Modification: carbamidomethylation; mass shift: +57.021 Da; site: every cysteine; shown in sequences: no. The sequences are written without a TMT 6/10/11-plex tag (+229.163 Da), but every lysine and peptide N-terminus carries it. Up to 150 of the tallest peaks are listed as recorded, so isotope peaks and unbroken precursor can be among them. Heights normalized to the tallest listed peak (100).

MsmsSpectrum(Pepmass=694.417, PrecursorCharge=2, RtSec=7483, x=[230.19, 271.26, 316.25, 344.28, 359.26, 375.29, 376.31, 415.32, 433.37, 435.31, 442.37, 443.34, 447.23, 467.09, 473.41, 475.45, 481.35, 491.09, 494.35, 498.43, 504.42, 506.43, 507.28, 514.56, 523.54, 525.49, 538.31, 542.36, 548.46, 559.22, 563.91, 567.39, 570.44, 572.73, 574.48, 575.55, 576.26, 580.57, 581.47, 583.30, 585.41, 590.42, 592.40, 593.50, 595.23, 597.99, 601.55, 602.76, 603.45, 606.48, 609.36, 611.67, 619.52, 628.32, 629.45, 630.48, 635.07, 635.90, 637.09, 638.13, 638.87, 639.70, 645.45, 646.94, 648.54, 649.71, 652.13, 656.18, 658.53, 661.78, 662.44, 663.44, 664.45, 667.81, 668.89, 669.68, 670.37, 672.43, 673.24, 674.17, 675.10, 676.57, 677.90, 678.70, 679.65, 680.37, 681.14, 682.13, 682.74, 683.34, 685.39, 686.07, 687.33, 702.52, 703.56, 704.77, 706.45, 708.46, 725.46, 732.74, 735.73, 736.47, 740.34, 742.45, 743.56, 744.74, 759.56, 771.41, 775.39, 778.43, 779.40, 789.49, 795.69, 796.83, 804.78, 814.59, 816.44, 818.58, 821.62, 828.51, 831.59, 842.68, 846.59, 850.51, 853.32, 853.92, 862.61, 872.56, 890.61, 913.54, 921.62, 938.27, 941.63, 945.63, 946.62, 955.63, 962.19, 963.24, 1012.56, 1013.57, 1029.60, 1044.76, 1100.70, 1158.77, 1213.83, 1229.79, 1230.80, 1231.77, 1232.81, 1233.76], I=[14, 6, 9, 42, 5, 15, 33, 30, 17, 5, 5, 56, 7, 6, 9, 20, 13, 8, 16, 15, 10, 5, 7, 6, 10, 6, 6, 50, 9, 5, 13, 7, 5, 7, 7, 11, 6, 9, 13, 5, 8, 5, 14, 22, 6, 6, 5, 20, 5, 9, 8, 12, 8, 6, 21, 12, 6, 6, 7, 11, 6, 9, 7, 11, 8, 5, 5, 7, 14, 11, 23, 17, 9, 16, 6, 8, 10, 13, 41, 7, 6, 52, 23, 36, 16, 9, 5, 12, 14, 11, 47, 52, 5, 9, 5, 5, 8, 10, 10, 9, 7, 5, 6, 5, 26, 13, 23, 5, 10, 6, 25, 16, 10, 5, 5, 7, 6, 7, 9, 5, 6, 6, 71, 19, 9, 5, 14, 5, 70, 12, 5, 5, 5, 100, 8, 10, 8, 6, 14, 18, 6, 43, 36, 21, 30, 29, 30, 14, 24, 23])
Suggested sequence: NVVSGGFPIIR
Est. probability: 99%
Modified residues: only the fixed ones; Intensity explained: 34%; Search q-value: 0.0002; Source protein: F-box only protein 3 (FBXO3, Q9UK99); Location: 255-265; Organism: Homo sapiens; Order not shown by the fragments: P8-I9
Ions assigned: y2-NH3 = 271.26 | a1 = 316.25 | b1 = 344.28 | b2 = 443.34 | y9++ = 473.41 | y4 = 498.43 | b3-NH3 = 525.49 | b3 = 542.36 | a4 = 601.55 | b4 = 629.45 | b4 M+1 = 630.48 | y5 = 645.45 | precursor-H2O++ = 685.39 | y6 = 702.52 | y6 M+1 = 703.56 | b6-H2O = 725.46 | b6 = 743.56 | b6 M+1 = 744.74 | y7 = 759.56 | y8-H2O = 828.51 | y8 = 846.59 | b7-H2O = 872.56 | b7 = 890.61 | y9 = 945.63 | y9 M+1 = 946.62 | y10 = 1044.76 | b9 = 1100.70 | b10 = 1213.83

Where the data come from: The origin of the sample is Homo sapiens. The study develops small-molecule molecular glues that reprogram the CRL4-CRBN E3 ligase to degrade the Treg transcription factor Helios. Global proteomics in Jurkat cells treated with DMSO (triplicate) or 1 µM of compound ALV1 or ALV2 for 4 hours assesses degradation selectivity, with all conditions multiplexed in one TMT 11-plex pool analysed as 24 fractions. Experimental condition: run type: fraction series; strain: Jurkat; material: cells; health: T-cell acute lymphoblastic leukemia cell line; time: 4 hours; tmt channels: vehicle (DMSO) x3, ALV1 1 µM, ALV2 1 µM; fraction: 17. Digest: trypsin. Run on Orbitrap Fusion Lumos, fragmented with CID. MS2 resolution: low (0.5 m/z tolerance).